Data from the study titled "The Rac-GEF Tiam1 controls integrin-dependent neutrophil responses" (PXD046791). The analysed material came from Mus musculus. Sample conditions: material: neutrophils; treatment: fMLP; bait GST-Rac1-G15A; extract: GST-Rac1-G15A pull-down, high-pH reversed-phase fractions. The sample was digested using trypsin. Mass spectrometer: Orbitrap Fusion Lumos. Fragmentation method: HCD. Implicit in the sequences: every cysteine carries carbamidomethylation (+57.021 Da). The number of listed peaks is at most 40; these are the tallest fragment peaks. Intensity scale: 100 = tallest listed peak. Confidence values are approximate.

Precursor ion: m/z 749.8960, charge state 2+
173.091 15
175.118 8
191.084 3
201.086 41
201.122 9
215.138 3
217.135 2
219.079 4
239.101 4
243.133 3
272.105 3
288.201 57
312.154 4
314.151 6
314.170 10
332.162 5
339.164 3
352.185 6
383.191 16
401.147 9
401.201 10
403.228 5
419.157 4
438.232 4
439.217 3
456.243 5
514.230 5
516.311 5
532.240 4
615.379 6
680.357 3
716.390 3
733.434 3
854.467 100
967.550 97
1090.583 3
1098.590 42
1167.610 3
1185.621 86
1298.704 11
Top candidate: AEISMLE(-h2o)GAVLDIR (fairly high, 85%)
Formula: C65H111N17O21S
Monoisotopic mass: 1497.7861 Da
Backbone bonds with an ion: 10 of 13
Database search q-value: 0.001
From protein: Glutathione S-transferase class-mu 26 kDa isozyme (P08515)
Residues: 90-103
Species: Schistosoma japonicum
Observed mass: 1497.777 Da
Annotated peaks: 173.091 (a2); 175.118 (y1); 191.084 (int. SM-CO); 201.086 (b2); 201.122 (int. IS); 215.138 (int. EI-CO); 219.079 (int. SM); 243.133 (int. EI); 288.201 (y2); 314.151 (int. ISM-H2O); 314.170 (b3); 332.162 (int. ISM); 339.164 (int. E(-h2o)GAV); 383.191 (b4-H2O); 401.201 (b4); 403.228 (y3); 514.230 (b5-H2O); 516.311 (y4); 532.240 (b5); 615.379 (y5); 854.467 (y8); 967.550 (y9); 1098.590 (y10); 1167.610 (y11-H2O); 1185.621 (y11); 1298.704 (y12)